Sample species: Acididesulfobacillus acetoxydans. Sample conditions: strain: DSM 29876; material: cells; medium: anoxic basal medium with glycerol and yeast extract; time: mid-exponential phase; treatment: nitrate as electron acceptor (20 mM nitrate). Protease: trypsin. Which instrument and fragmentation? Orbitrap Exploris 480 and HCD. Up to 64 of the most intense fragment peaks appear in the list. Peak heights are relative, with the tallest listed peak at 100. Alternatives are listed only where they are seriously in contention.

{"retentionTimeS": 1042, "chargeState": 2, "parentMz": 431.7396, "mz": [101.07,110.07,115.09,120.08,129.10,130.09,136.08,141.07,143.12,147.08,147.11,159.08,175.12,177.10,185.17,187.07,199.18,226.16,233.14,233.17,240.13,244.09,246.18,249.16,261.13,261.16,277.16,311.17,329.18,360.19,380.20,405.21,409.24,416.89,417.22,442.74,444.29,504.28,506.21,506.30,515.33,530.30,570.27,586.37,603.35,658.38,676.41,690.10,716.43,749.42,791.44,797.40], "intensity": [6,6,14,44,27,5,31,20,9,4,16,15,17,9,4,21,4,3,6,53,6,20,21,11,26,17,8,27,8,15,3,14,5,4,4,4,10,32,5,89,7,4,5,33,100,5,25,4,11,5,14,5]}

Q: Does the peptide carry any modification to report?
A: No modification to report.

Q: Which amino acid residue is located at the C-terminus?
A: Lysine, written K.

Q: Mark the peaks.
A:
y1 +K 147.11
y2 +V 246.18
y3 +Y 409.24
y4 +P 506.30
y6 +GI 676.41
y7 +D 791.44
b2 +AD 187.07
b3 +G 244.09
y1-H2O 129.10
y1-NH3 130.09
a2 159.08
int(PYV) 360.19
Y immonium 136.08

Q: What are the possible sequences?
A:
- ADGIPYVK (very strong, 99%)